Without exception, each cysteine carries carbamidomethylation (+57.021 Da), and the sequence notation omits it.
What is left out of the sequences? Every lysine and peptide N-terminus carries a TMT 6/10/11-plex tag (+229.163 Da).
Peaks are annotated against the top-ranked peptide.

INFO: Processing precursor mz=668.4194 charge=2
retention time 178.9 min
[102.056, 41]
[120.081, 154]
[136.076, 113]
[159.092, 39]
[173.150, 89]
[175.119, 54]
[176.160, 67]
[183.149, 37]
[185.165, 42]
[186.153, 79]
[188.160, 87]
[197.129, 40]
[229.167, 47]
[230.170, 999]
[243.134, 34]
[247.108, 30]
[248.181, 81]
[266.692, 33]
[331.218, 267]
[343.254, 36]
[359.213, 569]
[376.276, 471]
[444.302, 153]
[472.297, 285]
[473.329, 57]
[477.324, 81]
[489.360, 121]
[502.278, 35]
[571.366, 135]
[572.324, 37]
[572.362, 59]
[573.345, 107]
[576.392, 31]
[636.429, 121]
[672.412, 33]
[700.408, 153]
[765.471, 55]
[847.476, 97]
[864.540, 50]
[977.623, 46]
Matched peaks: imm(E) = 102.056, imm(F) = 120.081, tag ion = 230.170, a1 = 331.218, b1 = 359.213, y1 = 376.276, a2 = 444.302, b2 = 472.297, y2 = 489.360, b3 = 571.366, y3 = 636.429, a4 = 672.412, b4 = 700.408, y4 = 765.471, b5 = 847.476, y5 = 864.540, y6 = 977.623
Likeliest peptide: EIVEFLK
Conf.: 0.99
Elemental formula: C58[13C]8H108N10[15N]2O16 | Error: +2.0 ppm | Intensity explained: 74% | Precursor neutral mass: 1334.824 Da | Peptide ends: one end was not made by the enzyme | Order not fixed by the main ion series: none

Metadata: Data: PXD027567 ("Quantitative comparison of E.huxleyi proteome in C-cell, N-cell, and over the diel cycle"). Sampled organism(s): Emiliania huxleyi. Quantitative TMT proteomics of whole-cell Emiliania huxleyi proteome over a 24 hour light/dark cycle, and comparing calcifying C-cells with non-calcifying N-cells. The design samples time points across the diel cycle. The peptides result from digestion with trypsin. Fragmentation by HCD; spectra measured on Q Exactive HF.